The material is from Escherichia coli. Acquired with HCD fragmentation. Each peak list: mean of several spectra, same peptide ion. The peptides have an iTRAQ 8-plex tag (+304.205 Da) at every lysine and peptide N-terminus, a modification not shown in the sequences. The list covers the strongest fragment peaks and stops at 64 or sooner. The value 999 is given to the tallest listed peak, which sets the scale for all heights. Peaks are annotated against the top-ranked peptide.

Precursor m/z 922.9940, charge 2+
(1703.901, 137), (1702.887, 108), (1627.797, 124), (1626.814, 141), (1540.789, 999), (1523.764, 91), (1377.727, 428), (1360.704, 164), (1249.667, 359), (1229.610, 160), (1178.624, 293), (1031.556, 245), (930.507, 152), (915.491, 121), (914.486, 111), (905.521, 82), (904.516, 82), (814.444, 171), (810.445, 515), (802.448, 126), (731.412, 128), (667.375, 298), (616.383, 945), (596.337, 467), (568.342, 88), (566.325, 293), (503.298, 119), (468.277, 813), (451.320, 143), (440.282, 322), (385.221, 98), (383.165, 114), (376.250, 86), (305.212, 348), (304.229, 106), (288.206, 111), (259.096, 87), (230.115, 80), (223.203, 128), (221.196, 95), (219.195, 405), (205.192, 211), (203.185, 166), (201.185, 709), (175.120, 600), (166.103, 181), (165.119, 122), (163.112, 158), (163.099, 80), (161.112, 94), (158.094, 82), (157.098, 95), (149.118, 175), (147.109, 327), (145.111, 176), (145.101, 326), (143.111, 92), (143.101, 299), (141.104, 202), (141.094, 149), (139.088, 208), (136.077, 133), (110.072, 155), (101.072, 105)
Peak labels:
b11-NH3	1540.789
y5	616.383
b1	468.277
y1	175.120
b2	596.337
y12	1377.727
y11	1249.667
cleaved tag	305.212
a1	440.282
b3	667.375
y10	1178.624
y9	1031.556
b4	814.444
y12-NH3	1360.704
b8	1229.610
y8	930.507
imm(Y)	136.077
y6	731.412
y7	802.448
b5	915.491
y4	503.298
y2	288.206
prec-NH3^2	914.486
imm(Q)	101.072
y3-NH3	385.221
a2	568.342
y1-NH3	158.094
internal-TQ	230.115
Peptide call: YQAFTQADLTNLR [99%]
Elemental formula: C75[13C]7H129N22[15N]O25; Calculated monoisotopic mass: 1843.9735 Da; Intensity explained: 55%; Order not fixed by the main ion series: T10-N11